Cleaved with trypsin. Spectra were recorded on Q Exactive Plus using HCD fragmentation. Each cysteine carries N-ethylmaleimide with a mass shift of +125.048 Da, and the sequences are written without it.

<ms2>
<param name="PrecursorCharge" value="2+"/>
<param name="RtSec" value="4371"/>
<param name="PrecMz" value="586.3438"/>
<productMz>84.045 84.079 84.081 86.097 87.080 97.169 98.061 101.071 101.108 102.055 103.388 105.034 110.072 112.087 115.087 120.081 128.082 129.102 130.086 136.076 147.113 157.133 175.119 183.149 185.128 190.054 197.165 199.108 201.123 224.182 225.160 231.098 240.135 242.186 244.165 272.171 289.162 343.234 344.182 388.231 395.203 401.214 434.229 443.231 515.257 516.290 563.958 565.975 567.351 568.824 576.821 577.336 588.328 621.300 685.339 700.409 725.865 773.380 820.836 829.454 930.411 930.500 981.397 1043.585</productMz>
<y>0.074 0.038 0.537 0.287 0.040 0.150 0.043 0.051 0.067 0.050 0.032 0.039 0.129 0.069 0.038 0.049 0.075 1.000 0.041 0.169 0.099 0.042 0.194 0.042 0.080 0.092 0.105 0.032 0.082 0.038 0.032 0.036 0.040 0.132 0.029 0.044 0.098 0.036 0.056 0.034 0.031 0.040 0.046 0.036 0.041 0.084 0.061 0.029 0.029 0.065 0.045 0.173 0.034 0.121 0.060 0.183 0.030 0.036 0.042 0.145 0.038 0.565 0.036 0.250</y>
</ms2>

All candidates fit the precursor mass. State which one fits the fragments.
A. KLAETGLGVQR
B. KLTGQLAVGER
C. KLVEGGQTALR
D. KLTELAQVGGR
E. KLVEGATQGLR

The answer is KLTELAQVGGR, option D. Matched b and y ions: 4 for A, 6 for B, 4 for C, 10 for D and 4 for E.

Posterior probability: 99%
Peak labels: 175.119 y1 +R | 289.162 y3 +GG | 388.231 y4 +V | 516.290 y5 +Q | 700.409 y7 +LA | 829.454 y8 +E | 930.500 y9 +T | 1043.585 y10 +L | 242.186 b2 +KL | 343.234 b3 +T | 225.160 b2-NH3 | 567.351 b5-H2O | 101.108 a1 | 577.336 prec-H2O²⁺ | 344.182 internal LTE | 84.045 imm. E-H2O | 84.081 imm. K-NH3 | 86.097 imm. L/I | 101.071 imm. Q | 102.055 imm. E | 112.087 imm. R-NH3